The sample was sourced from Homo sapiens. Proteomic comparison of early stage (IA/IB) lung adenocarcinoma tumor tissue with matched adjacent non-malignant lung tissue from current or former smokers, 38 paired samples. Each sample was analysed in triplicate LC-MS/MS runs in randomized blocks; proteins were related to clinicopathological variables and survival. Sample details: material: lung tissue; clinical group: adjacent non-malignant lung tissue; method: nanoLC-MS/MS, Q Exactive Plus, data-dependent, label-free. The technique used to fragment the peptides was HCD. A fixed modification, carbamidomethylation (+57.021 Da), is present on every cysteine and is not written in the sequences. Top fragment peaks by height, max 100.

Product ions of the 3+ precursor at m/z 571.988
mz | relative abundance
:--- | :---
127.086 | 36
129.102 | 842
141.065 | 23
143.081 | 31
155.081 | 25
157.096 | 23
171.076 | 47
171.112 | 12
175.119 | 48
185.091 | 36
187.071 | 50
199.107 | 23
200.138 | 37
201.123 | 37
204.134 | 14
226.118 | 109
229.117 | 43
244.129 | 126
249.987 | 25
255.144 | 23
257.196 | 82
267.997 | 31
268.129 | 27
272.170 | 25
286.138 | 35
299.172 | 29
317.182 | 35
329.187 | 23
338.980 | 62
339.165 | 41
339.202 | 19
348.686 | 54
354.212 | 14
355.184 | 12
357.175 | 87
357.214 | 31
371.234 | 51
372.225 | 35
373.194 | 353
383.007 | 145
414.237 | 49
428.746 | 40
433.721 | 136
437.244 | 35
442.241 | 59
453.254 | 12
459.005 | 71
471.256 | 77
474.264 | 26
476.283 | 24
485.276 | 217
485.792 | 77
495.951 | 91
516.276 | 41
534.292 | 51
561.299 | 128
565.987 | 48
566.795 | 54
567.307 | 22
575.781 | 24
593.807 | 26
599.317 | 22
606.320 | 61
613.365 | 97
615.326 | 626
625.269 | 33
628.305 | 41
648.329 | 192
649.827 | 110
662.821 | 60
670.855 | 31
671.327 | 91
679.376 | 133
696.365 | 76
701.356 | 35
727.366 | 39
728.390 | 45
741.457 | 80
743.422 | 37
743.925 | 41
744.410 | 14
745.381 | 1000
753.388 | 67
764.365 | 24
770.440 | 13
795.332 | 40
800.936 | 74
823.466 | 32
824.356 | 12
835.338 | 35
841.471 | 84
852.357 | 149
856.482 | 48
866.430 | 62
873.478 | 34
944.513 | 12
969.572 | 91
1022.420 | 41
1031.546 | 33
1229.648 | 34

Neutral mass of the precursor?
Taking the proton mass 1.00728 off the m/z and then multiplying by 3 gives 1712.942 Da.

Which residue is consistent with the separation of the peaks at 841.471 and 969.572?
Measured gap 128.101 versus residue mass 128.095: a match to lysine (K).

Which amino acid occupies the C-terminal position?
Arginine, R.

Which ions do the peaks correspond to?
- 175.119: y1
- 272.170: y2
- 474.264: y4
- 561.299: y5
- 648.329: y6
- 745.381: y7
- 373.194: y7++
- 873.478: y8
- 437.244: y8++
- 944.513: y9
- 1031.546: y10
- 516.276: y10++
- 566.795: y11++
- 1229.648: y12
- 615.326: y12++
- 679.376: y13++
- 453.254: y13+++
- 743.422: y14++
- 495.951: y14+++
- 800.936: y15++
- 534.292: y15+++
- 229.117: b2
- 357.214: b3
- 770.440: b7
- 841.471: b8
- 969.572: b9
- 255.144: y2-NH3
- 727.366: y7-H2O
- 606.320: y12-H2O++
- 670.855: y13-NH3++
- 339.202: b3-H2O
- 823.466: b8-H2O
- 476.283: b9-H2O++
- 201.123: a2
- 565.987: precursor-H2O+++
- 157.096: internal PS-CO
- 171.112: internal PT-CO
- 185.091: internal PS
- 199.107: internal PT
- 200.138: internal AK
- 244.129: internal DK
- 257.196: internal KK
- 268.129: internal PTS-H2O
- 286.138: internal PTS
- 357.175: internal PTSA
- 372.225: internal DKK
- 414.237: internal KPTS
- 743.925: y14++ isotope

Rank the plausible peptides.
IDKKPTSAKPSSTTPR [0.99]